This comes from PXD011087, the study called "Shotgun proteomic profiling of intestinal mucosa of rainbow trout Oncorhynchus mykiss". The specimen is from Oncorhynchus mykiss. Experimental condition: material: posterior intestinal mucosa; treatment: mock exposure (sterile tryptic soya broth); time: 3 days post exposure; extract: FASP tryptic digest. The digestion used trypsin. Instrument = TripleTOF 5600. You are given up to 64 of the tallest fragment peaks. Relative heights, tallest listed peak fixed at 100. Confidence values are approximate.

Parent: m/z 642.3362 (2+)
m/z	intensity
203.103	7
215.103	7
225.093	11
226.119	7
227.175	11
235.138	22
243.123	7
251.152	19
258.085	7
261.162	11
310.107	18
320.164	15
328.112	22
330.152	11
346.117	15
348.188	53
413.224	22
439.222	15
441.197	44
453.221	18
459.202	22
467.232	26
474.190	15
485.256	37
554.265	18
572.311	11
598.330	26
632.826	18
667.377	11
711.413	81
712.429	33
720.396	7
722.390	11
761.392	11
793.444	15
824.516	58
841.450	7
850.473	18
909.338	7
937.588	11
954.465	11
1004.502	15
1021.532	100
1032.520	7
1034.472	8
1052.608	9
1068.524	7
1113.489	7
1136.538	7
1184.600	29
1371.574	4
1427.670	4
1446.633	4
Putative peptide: VYGNGAVALYEK
Confidence in the match: 0.99
Elemental formula: C59H90N14O18 | Share of listed intensity explained: 21% | Bonds covered: 6 of 11 | Measured neutral mass: 1282.658 Da
Ion assignments:
203.103	7	unassigned
215.103	7	unassigned
225.093	11	unassigned
226.119	7	unassigned
227.175	11	unassigned
235.138	22	unassigned
243.123	7	unassigned
251.152	19	unassigned
258.085	7	unassigned
261.162	11	unassigned
310.107	18	unassigned
320.164	15	b3
328.112	22	unassigned
330.152	11	unassigned
346.117	15	unassigned
348.188	53	unassigned
413.224	22	unassigned
439.222	15	y3
441.197	44	unassigned
453.221	18	unassigned
459.202	22	unassigned
467.232	26	unassigned
474.190	15	unassigned
485.256	37	unassigned
554.265	18	unassigned
572.311	11	unassigned
598.330	26	unassigned
632.826	18	unassigned
667.377	11	unassigned
711.413	81	unassigned
712.429	33	unassigned
720.396	7	unassigned
722.390	11	unassigned
761.392	11	unassigned
793.444	15	y7
824.516	58	unassigned
841.450	7	unassigned
850.473	18	y8
909.338	7	unassigned
937.588	11	unassigned
954.465	11	unassigned
1004.502	15	y10-NH3
1021.532	100	y10
1032.520	7	unassigned
1034.472	8	unassigned
1052.608	9	unassigned
1068.524	7	unassigned
1113.489	7	unassigned
1136.538	7	unassigned
1184.600	29	y11
1371.574	4	unassigned
1427.670	4	unassigned
1446.633	4	unassigned